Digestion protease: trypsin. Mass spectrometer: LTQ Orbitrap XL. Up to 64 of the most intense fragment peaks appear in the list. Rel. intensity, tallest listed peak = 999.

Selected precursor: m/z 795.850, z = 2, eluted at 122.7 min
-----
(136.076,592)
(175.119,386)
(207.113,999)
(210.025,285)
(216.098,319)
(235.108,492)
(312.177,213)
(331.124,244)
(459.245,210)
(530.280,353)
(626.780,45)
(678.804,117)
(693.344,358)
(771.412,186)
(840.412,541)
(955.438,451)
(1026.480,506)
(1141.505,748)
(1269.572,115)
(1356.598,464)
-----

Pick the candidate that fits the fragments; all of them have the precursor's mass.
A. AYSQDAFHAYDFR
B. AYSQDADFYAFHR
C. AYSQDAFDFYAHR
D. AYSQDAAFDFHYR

B, namely AYSQDADFYAFHR.

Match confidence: almost certain
Fragment ions: imm. Y 136.076, y1 175.119, a2 207.113, internal-SQ 216.098, b2 235.108, y2 312.177, internal-SQD 331.124, y3 459.245, y4 530.280, y10-NH3++ 626.780, y11++ 678.804, y5 693.344, y6 840.412, y7 955.438, y8 1026.480, y9 1141.505, y10 1269.572, y11 1356.598